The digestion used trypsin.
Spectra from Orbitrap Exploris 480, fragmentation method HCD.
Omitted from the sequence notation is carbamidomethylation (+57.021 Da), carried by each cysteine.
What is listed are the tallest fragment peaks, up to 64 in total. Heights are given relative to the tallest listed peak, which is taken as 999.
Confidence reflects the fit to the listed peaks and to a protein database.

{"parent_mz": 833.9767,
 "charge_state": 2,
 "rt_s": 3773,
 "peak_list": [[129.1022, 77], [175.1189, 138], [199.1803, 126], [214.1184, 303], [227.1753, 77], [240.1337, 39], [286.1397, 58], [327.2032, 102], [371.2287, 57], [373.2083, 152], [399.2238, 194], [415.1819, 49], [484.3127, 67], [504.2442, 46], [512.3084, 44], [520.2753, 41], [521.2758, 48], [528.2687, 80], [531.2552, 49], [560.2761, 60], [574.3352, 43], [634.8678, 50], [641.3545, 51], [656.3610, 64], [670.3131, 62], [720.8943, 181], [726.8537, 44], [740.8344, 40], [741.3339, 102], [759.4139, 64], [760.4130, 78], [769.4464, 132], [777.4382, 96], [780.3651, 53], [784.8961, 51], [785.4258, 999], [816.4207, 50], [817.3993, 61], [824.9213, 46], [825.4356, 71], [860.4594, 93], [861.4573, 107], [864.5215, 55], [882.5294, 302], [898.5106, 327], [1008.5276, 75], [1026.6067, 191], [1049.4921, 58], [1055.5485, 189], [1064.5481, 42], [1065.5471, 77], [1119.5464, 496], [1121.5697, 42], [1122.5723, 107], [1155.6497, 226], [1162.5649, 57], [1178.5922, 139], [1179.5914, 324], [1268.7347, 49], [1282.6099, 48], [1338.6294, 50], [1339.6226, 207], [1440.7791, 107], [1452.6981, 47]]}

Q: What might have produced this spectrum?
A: IIGDIEKLPANVQTR
Probability: 99%

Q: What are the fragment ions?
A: y1 = 175.12; y7 = 785.43; y8 = 898.51; y9 = 1026.61; y10 = 1155.65; y11 = 1268.73; y11^2 = 634.87; y13 = 1440.78; y13^2 = 720.89; y14^2 = 777.44; b2 = 227.18; b4 = 399.22; b5 = 512.31; b6 = 641.35; b7 = 769.45; b8 = 882.53; b8-18 = 864.52; a2 = 199.18; a4 = 371.23; a5 = 484.31; int. NV = 214.12; int. IGD = 286.14; int. GDIE = 415.18